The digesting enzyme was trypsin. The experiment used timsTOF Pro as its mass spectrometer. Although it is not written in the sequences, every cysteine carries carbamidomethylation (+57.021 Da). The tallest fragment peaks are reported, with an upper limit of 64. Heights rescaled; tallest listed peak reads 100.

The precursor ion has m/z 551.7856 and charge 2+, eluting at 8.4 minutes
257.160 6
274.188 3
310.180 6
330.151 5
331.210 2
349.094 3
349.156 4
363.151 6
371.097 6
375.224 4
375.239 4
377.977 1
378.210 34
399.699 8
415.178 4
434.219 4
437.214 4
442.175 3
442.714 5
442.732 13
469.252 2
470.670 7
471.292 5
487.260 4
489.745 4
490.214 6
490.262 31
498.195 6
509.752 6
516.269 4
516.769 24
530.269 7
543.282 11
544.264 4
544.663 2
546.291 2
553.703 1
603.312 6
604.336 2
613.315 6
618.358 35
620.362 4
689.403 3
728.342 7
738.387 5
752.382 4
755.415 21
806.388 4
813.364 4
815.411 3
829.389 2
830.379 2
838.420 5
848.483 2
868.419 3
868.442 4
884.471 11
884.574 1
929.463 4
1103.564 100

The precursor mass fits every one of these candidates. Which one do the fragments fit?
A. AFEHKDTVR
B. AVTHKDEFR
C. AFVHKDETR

AFEHKDTVR, option A. Matching b and y ions: 12 for A, 1 for B and 3 for C.

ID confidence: 0.99
Peaks accounted for: 257.160: y2-NH3, 274.188: y2, 330.151: b3-H2O, 375.239: y3, 378.210: y6++, 434.219: y7-NH3++, 442.732: y7++, 490.262: y4, 516.269: y8++, 543.282: parent-NH3++, 613.315: b5, 618.358: y5, 728.342: b6, 738.387: y6-NH3, 755.415: y6, 829.389: b7, 884.471: y7